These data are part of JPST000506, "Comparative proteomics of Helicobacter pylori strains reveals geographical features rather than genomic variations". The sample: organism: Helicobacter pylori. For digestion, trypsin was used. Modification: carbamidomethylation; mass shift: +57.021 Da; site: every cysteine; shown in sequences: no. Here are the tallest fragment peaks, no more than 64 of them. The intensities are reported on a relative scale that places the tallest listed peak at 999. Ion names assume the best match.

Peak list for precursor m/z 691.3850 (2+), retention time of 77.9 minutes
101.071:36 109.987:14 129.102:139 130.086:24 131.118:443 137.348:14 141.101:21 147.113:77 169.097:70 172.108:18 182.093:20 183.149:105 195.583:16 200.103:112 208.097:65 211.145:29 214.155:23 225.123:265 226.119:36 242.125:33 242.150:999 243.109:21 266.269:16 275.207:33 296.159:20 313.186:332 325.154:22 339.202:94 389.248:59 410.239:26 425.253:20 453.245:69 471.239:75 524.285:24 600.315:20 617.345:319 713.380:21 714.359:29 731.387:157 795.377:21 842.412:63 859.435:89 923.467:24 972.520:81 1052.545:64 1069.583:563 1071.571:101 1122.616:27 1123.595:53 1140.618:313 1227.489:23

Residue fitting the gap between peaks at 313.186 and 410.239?
gap=97.053; residue=proline (P); residue mass=97.053

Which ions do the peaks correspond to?
147.113,y1 +K
275.207,y2 +K
389.248,y3 +N
617.345,y5 +PM
731.387,y6 +N
859.435,y7 +Q
972.520,y8 +L
1069.583,y9 +P
1140.618,y10 +A
242.150,b2 +IQ
313.186,b3 +A
410.239,b4 +P
129.102,y1-18
130.086,y1-17
600.315,y5-17
714.359,y6-17
842.412,y7-17
1052.545,y9-17
1123.595,y10-17
225.123,b2-17
296.159,b3-17
214.155,a2
141.101,int. AP-28
169.097,int. AP
172.108,int. QA-28
183.149,int. PL-28
200.103,int. QA
211.145,int. PL
243.109,int. QN
339.202,int. PLQ
453.245,int. PLQN
471.239,int. PMNK
101.071,imm Q

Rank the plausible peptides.
IQAPLQNPMNKK
Confidence: 99%